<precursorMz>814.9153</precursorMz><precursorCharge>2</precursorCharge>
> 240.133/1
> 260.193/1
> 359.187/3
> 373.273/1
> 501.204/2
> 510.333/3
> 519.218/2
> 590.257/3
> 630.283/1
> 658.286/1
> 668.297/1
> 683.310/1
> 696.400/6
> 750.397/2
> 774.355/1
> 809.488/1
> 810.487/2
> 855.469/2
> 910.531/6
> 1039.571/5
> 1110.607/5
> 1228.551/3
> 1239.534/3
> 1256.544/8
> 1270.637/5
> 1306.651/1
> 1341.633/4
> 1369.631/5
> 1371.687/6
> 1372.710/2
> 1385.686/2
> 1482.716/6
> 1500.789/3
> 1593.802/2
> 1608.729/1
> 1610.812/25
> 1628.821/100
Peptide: EKTC(cam)AETLGEHIIK
Estimated probability: 99%
PTMs: carbamidomethylation on C4
Source protein: A-kinase anchor protein 3 (Akap3, O88987)
Protein's organism: Mus musculus
Measured neutral mass: 1627.816 Da
Order taken from the database: G9-E10
Peak annotations: p 1628.821, b11 1256.544, y8 910.531, y6 696.400, y12 1371.687, b13 1482.716, b12 1369.631, y11 1270.637, y10 1110.607, y9 1039.571, a12 1341.633, y4 510.333, b11-17 1239.534, a11 1228.551, b5 590.257, b3 359.187, b4 519.218, y13^2+ 750.397, b4-18 501.204, b2-18 240.133, y2 260.193, y3 373.273, y7 809.488

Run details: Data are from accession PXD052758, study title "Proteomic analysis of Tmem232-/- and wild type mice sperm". The specimen is from Mus musculus. Experimental condition: material: sperm from caudal epididymis; time: 8 weeks old; multiplexed genotypes: Tmem232 knockout and wild type. The sample was digested using trypsin. The measurements were made on timsTOF Pro. The software merged each recognised isotope cluster into one peak at charge 1.